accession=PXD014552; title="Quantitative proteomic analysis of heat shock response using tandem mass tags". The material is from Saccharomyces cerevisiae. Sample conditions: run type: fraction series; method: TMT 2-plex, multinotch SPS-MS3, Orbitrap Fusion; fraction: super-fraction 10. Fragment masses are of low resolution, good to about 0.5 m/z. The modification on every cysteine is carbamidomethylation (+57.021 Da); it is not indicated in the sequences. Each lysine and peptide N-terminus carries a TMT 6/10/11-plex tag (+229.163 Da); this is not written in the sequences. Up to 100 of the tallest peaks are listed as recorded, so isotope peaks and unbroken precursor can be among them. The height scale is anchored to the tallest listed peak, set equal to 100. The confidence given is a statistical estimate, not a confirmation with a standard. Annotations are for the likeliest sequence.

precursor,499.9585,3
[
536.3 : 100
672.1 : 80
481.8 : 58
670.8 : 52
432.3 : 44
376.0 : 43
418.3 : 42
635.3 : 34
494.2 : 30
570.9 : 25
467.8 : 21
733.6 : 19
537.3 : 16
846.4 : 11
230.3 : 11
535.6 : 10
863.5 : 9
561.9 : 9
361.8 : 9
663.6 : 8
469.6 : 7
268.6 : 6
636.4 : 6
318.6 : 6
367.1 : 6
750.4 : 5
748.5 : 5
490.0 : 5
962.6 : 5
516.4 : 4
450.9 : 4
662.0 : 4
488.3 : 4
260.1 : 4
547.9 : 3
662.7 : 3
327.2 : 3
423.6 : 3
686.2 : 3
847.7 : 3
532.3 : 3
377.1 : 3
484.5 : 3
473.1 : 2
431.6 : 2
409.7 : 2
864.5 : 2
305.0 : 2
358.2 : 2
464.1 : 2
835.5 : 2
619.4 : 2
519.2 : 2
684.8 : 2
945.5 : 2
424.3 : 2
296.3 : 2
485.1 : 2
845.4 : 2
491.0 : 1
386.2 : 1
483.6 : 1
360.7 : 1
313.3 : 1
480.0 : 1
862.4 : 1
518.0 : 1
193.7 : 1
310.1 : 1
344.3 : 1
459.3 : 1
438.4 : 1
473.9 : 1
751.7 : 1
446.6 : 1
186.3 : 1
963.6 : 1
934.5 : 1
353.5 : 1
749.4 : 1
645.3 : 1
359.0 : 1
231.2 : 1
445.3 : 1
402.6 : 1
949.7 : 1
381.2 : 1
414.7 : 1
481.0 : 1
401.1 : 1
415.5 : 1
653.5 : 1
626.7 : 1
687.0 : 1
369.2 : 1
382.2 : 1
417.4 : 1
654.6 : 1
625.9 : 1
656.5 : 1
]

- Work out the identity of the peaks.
  536.3 → y2+
635.3 → y3+
748.5 → y4+
750.4 → b4+
863.5 → b5+
962.6 → b6+
481.8 → b6++
561.9 → b7++
532.3 → b2-NH3+
846.4 → b5-NH3+
376.0 → b4++ or y1+
494.2 → precursor-H2O+++
537.3 → y2+ isotope
749.4 → y4+ isotope
864.5 → b5+ isotope
963.6 → b6+ isotope

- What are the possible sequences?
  {"RYSNLVCK": "99%"}

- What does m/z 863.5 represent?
  The m/z 863.5 peak is b5+, meaning the first 5 residues (RYSNL), charge 1+.

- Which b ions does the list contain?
  b4, b5, b6 and b7.